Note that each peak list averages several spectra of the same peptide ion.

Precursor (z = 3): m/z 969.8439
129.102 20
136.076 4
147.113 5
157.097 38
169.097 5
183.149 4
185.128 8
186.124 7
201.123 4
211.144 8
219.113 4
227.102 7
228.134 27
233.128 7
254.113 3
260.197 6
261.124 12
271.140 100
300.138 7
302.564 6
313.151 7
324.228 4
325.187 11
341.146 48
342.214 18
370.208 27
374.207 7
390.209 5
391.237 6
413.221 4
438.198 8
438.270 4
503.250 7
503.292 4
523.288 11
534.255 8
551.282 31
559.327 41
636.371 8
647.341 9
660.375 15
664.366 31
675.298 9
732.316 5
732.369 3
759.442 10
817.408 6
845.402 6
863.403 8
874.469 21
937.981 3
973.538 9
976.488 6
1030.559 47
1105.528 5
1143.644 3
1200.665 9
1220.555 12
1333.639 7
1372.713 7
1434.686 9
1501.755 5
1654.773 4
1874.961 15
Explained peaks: 271.140 (b2), 341.146 (PEN internal), 1030.559 (y10), 559.327 (y5), 157.097 (b1), 551.282 (PENPI internal), 664.366 (PENPII internal), 228.134 (GIG internal), 370.208 (b3), 874.469 (y8), 129.102 (a1), 342.214 (a3), 660.375 (y6), 1874.961 (y18), 261.124 (PY internal), 325.187 (NPI internal), 759.442 (y7), 1200.665 (y12), 973.538 (y9), 675.298 (PYIEGD internal), 211.144 (PI internal), 438.198 (PENP internal), 503.250 (PYIE internal), 300.138 (PAM internal), 374.207 (y3-NH3), 1372.713 (y14), 227.102 (PE internal), 233.128 (PY-CO internal), 260.197 (y2), 391.237 (y3), 169.097 (PA internal), 1501.755 (y15), 147.113 (y1), 324.228 (PII internal), 438.270 (NPII internal), 413.221 (PAML internal), 201.123 (VT internal), 183.149 (PI-CO internal), 136.076 (imm(Y)), 254.113 (b2-NH3), 1143.644 (y11), 937.981 (y18++)
Proposed peptides:
  (+43.01)-LNVPENPIIPYIEGDGIGVDVTPAMLK 99%
Modifications: carbamylation on the N-terminus
Molecular formula: C131H211N31O41S
Theoretical neutral mass: 2906.5099 Da
Intensity explained: 82%
Bond coverage: 17 of 26
Protein match: Isocitrate dehydrogenase [NADP] (icd, P08200)
Stretches of unproven order: P4-I9, P10-I12, G14-D15, P23-A24

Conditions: Derived from Escherichia coli. The method of fragmentation was HCD.